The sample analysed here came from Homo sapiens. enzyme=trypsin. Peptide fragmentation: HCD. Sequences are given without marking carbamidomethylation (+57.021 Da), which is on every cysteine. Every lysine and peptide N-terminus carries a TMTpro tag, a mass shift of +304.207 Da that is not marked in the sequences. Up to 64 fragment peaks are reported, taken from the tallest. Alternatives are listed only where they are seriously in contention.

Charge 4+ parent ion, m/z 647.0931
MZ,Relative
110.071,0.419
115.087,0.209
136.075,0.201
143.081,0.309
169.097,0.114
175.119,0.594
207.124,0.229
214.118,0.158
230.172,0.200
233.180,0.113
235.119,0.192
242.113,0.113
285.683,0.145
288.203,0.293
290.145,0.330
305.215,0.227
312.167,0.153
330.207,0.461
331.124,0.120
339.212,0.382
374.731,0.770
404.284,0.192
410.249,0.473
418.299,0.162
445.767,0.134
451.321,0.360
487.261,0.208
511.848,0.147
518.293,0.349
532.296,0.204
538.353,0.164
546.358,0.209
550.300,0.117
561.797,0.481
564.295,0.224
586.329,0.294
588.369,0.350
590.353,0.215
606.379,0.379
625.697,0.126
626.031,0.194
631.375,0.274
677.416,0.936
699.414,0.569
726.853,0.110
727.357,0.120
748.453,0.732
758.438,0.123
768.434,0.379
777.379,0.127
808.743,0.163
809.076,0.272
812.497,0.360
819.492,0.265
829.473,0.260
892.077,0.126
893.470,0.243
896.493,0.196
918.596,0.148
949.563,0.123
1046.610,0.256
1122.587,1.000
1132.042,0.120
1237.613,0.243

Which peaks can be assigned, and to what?
110.071 [H immonium] | 115.087 [int AA-28] | 143.081 [int AA] | 175.119 [y1] | 214.118 [int AAA] | 288.203 [y2] | 305.215 [cleaved tag] | 331.124 [int SQD] | 404.284 [b1] | 518.293 [y4] | 561.797 [y9^2+] | 588.369 [b3-18] | 606.379 [b3] | 631.375 [y5] | 677.416 [b4] | 726.853 [y12^2+] | 727.357 [y12^2+ iso1] | 748.453 [b5] | 768.434 [y6] | 777.379 [y13^2+] | 819.492 [b6] | 896.493 [y7] | 1122.587 [y9] | 1237.613 [y10]

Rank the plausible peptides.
{"VTTAAAAAATSQDPEQHLTELR": "near certain"}